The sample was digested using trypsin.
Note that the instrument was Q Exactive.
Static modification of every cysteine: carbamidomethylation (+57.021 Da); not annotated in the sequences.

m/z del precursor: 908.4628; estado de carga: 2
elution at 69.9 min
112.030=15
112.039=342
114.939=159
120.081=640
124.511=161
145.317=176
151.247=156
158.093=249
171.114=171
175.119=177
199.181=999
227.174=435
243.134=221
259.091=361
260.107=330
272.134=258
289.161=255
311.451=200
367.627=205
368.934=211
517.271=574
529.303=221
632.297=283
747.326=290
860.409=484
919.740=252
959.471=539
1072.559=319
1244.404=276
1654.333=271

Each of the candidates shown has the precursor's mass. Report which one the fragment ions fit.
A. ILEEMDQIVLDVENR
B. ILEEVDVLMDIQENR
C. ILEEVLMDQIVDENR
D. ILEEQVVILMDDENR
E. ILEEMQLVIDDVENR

E, ILEEMQLVIDDVENR. Totals of matched b and y ions: 5 for A, 3 for B, 4 for C, 3 for D and 9 for E.

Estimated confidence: almost certain
Marked peaks:
  158.093 y1-NH3
  175.119 y1
  199.181 a2
  227.174 b2
  243.134 internal LE
  259.091 internal EE
  260.107 internal MQ
  272.134 y2-NH3
  289.161 y2
  517.271 y4
  632.297 y5
  747.326 y6
  860.409 y7
  959.471 y8
  1072.559 y9